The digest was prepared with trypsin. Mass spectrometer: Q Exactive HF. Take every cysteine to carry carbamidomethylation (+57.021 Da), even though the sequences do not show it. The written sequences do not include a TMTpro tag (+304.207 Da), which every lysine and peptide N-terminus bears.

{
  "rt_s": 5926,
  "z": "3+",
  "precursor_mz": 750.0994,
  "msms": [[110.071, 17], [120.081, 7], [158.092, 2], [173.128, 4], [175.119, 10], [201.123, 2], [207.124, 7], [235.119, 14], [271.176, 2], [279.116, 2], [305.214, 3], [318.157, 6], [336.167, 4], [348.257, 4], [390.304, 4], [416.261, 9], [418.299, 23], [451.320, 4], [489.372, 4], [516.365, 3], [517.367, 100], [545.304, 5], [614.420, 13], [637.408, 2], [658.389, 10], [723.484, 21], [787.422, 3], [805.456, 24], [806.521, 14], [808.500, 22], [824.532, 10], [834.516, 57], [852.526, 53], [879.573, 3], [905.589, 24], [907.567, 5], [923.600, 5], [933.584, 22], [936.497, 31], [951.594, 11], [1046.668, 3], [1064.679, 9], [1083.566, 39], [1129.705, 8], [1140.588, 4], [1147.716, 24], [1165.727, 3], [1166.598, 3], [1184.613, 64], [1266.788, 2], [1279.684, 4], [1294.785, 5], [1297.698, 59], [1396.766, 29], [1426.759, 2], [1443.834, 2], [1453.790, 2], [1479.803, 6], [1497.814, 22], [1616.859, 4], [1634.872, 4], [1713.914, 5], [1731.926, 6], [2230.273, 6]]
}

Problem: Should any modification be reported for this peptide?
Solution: No reportable modification.

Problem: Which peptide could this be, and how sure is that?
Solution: LVPHTVLTFMFLEQLR
Match probability: 99%

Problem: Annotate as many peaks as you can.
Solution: 110.071 is H immonium, 120.081 is F immonium, 158.092 is y(1)-NH3, 173.128 is int(TV-CO), 175.119 is y(1), 201.123 is int(TV), 207.124 is int(PH-CO), 235.119 is int(PH), 271.176 is y(2)-NH3, 279.116 is int(FM), 305.214 is intact tag, 318.157 is int(PHT-H2O), 336.167 is int(PHT), 390.304 is a(1), 416.261 is y(3), 418.299 is b(1), 489.372 is a(2), 517.367 is b(2), 545.304 is y(4), 614.420 is b(3), 658.389 is y(5), 805.456 is y(6), 824.532 is a(5), 834.516 is b(5)-H2O, 852.526 is b(5), 923.600 is a(6), 933.584 is b(6)-H2O, 936.497 is y(7), 951.594 is b(6), 1046.668 is b(7)-H2O, 1064.679 is b(7), 1083.566 is y(8), 1147.716 is b(8)-H2O, 1165.727 is b(8), 1166.598 is y(9)-H2O, 1184.613 is y(9), 1279.684 is y(10)-H2O, 1294.785 is b(9)-H2O, 1297.698 is y(10), 1396.766 is y(11), 1443.834 is b(10), 1479.803 is y(12)-H2O, 1497.814 is y(12), 1616.859 is y(13)-H2O, 1634.872 is y(13), 1713.914 is y(14)-H2O, 1731.926 is y(14)

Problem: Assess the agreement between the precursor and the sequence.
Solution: Since the calculated m/z is 750.0998, the error works out to -0.5 ppm.

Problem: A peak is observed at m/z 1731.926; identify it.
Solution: The annotation at m/z 1731.926 is y(14), which stands for the last 14 residues (PHTVLTFMFLEQLR), charge 1+.